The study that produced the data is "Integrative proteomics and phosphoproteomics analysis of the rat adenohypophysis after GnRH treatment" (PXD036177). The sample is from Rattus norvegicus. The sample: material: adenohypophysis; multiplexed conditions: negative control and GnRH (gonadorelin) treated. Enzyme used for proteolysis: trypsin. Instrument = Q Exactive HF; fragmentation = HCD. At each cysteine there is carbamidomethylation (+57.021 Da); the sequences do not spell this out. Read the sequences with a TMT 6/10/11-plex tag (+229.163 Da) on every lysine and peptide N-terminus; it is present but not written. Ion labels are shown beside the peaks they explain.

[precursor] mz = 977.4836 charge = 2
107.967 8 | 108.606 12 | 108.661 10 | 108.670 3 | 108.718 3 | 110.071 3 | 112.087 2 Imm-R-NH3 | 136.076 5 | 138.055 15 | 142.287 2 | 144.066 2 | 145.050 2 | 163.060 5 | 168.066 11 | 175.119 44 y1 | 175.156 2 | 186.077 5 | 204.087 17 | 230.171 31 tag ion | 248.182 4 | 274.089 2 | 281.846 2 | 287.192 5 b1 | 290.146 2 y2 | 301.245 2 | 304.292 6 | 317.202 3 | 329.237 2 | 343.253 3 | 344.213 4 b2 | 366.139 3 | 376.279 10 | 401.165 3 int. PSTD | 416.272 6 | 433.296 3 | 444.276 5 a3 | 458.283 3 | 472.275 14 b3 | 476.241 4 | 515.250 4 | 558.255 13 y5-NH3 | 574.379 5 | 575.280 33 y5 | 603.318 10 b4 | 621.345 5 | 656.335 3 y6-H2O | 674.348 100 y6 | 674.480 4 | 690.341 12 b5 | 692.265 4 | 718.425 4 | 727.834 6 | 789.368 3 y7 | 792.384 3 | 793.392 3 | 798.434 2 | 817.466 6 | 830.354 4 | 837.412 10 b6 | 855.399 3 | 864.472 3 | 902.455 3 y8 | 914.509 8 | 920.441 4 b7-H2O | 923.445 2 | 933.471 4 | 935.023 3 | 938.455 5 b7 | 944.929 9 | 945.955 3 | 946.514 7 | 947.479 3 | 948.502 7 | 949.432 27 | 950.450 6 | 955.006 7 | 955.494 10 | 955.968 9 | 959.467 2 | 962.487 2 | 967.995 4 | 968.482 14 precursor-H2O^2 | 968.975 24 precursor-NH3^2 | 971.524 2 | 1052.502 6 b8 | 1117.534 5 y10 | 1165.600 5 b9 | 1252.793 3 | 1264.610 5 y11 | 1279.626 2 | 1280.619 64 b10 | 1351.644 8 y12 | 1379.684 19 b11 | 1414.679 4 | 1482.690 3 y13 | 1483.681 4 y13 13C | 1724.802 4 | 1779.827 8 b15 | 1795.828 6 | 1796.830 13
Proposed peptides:
1. GGQMSFTNLDVPSTDR (confidence 0.99)
Formula: C79[13C]4H133N22[15N]O29S
Error: +3.2 ppm
Protein's organism: Rattus norvegicus
Order taken from the database: P12-T14